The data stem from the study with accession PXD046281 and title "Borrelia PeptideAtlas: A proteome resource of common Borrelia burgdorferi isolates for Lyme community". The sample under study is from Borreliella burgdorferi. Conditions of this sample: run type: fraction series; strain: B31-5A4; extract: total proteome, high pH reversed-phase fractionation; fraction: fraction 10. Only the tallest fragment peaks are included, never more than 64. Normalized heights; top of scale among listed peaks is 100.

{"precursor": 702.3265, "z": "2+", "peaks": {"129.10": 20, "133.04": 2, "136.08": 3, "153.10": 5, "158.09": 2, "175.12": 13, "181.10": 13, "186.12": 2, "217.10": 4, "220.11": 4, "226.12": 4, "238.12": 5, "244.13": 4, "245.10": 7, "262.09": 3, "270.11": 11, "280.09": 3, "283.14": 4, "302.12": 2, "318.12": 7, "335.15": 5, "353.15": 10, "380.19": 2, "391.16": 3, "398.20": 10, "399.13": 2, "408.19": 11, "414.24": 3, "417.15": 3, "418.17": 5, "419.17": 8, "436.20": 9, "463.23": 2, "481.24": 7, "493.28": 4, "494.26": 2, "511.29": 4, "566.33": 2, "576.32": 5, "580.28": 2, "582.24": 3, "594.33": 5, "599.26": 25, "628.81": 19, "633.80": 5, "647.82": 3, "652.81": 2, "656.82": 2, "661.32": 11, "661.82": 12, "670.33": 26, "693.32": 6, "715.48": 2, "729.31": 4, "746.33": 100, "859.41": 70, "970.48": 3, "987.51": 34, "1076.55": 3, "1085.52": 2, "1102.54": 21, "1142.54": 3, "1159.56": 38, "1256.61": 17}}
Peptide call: M[Oxidation]PGDKIFYTC[Carbamidomethyl]R (confidence 99%)
Modifications: oxidation on M1 and carbamidomethylation on C10
Calculated mass: 1402.6373 Da
Explained intensity: 81%
Cleavages seen: 10 of 10
Peak annotations:
C(cam) immonium 133.04
Y immonium 136.08
y1-NH3 158.09
y1 175.12
b2-CH4SO 181.10
a2 217.10
b3-CH4SO 238.12
internal DK 244.13
b2 245.10
internal TC[Carbamidomethyl] 262.09
internal PGD 270.11
b3 302.12
y2-NH3 318.12
y2 335.15
b4-CH4SO 353.15
internal PGDK 398.20
b4-H2O 399.13
internal GDKI 414.24
b4 417.15
y3-NH3 419.17
y3 436.20
b5-CH4SO 481.24
y7²⁺ 494.26
internal PGDKI 511.29
y9²⁺ 580.28
y4-NH3 582.24
b6-CH4SO 594.33
y4 599.26
y10²⁺ 628.81
parent-CH4SO²⁺ 670.33
parent-H2O²⁺ 693.32
y5-NH3 729.31
y5 746.33
y6 859.41
y7-NH3 970.48
y7 987.51
y8-NH3 1085.52
y8 1102.54
y9-NH3 1142.54
y9 1159.56
y10 1256.61